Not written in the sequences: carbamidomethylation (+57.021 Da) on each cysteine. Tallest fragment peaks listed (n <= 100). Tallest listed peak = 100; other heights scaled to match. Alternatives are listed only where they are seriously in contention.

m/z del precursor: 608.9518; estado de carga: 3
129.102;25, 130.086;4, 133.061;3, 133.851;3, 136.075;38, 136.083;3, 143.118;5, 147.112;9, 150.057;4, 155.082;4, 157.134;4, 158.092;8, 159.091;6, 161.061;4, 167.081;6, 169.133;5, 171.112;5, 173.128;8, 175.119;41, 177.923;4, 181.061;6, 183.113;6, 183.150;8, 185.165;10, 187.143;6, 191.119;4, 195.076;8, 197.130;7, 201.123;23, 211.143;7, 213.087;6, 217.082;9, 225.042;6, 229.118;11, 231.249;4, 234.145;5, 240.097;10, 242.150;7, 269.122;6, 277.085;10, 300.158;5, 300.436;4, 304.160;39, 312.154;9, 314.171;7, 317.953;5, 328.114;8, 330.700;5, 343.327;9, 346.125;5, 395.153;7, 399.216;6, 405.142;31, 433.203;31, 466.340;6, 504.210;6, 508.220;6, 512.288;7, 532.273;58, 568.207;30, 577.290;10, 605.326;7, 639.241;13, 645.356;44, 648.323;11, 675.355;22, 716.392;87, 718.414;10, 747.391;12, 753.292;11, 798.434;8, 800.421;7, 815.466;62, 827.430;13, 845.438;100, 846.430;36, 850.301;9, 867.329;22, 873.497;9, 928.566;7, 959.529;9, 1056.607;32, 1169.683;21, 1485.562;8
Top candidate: M[Oxidation]EQYANNLEALVEER, 99%
Modified residues: oxidation on M1
Monoisotopic mass: 1823.8360 Da
Share of listed intensity explained: 53%
Backbone bonds with an ion: 13 of 14
Protein: Guanylate cyclase (MEDL_48996, A0A8S3TZ56)
Order not shown by the fragments: M1-E2
Labelled peaks:
* 136.075 = immonium Y
* 158.092 = y1-NH3
* 175.119 = y1
* 201.123 = internal VE-CO
* 213.087 = b2-CH4SO
* 229.118 = internal VE
* 277.085 = b2
* 304.160 = y2
* 314.171 = internal LEA
* 405.142 = b3
* 433.203 = y3
* 504.210 = b4-CH4SO
* 532.273 = y4
* 568.207 = b4
* 639.241 = b5
* 645.356 = y5
* 716.392 = y6
* 753.292 = b6
* 827.430 = y7-H2O
* 845.438 = y7
* 850.301 = b7-NH3
* 867.329 = b7

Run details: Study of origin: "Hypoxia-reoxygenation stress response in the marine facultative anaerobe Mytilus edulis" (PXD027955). Sample: Mytilus edulis. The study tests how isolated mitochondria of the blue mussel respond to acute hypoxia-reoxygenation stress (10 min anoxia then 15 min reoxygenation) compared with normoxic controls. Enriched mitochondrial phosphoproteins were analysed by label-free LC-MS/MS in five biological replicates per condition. For digestion, trypsin was used. Source instrument: Q Exactive.